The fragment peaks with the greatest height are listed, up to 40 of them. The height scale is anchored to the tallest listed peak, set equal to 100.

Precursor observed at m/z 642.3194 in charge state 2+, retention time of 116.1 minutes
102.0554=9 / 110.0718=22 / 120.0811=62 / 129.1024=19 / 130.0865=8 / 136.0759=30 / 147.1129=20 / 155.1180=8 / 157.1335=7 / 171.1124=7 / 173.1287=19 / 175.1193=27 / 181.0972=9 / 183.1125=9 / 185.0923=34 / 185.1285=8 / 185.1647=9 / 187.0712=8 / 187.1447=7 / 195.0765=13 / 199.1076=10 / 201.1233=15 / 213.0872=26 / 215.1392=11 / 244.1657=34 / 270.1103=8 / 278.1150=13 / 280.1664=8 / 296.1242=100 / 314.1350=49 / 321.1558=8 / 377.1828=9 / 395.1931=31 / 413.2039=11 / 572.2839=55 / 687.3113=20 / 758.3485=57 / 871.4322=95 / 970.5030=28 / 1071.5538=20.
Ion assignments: 120.0811 -> imm(F), 136.0759 -> imm(Y), 157.1335 -> internal-IA-28, 171.1124 -> internal-PT-28, 173.1287 -> internal-TV-28, 175.1193 -> y1, 181.0972 -> internal-PT-18, 183.1125 -> internal-TV-18, 185.0923 -> a2, 185.1285 -> internal-IA, 187.0712 -> internal-AD, 195.0765 -> b2-18, 199.1076 -> internal-PT, 201.1233 -> internal-TV, 213.0872 -> b2, 296.1242 -> b3-18, 314.1350 -> b3, 321.1558 -> y2-17, 395.1931 -> b4-18, 413.2039 -> b4, 572.2839 -> y4, 687.3113 -> y5, 758.3485 -> y6, 871.4322 -> y7, 970.5030 -> y8, 1071.5538 -> y9
Putative peptide: DPTVIADFSYR
Confidence: 0.99
Mods: none | Matched intensity: 80% | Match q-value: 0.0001 | Protein: Serpentine Receptor, class R (srr-4, H2KYR4) | Residues: 235-245 | Protein's organism: Caenorhabditis elegans | Observed mass: 1282.624 Da

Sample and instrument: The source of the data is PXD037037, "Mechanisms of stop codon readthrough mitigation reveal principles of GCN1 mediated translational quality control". The study covers Caenorhabditis elegans and Homo sapiens. The proteins had been digested by trypsin. Spectra were acquired by HCD fragmentation; the instrument was Q Exactive HF.